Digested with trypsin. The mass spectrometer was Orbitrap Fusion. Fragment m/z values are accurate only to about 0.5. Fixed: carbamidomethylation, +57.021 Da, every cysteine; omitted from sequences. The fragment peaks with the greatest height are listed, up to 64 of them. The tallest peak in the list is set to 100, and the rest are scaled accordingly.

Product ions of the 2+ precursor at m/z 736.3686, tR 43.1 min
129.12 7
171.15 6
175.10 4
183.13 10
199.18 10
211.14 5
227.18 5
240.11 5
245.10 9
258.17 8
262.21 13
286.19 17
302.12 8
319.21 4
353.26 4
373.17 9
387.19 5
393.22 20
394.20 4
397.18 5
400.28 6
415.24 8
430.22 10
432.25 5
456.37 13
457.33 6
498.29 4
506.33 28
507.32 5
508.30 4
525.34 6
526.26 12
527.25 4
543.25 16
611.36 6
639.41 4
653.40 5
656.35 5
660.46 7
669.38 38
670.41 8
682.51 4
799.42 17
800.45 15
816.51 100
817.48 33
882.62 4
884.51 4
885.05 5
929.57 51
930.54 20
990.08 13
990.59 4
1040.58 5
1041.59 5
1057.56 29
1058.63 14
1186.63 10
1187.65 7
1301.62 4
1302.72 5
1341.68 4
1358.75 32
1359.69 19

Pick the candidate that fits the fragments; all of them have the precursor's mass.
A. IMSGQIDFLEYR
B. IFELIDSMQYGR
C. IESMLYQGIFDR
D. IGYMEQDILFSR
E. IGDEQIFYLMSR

The answer is E, IGDEQIFYLMSR. b and y ions matched to peaks: 3 for A, 2 for B, 3 for C, 5 for D and 16 for E.

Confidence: almost certain
Labelled peaks: 816.51 y6 | 929.57 y7 | 669.38 y5 | 817.48 y6 iso1 | 1358.75 y11 | 1057.56 y8 | 506.33 y4 | 930.54 y7 iso1 | 393.22 y3 | 1359.69 y11 iso1 | 286.19 b3 | 799.42 y6-NH3 | 543.25 b5 | 1058.63 y8 iso1 | 456.37 y7-H2O++ | 262.21 y2 | 526.26 b5-NH3 | 1186.63 y9 | 245.10 y2-NH3 | 670.41 y5 iso1 | 258.17 a3 | 415.24 b4 | 1187.65 y9 iso1 | 171.15 b2 | 525.34 b5-H2O | 387.19 a4 | 397.18 b4-H2O | 507.32 y4 iso1 | 656.35 b6 | 1040.58 y8-NH3 | 639.41 b6-NH3 | 175.10 y1 | 527.25 b5-NH3 iso1 | 1341.68 y11-NH3 | 394.20 y3 iso1 | 1301.62 y10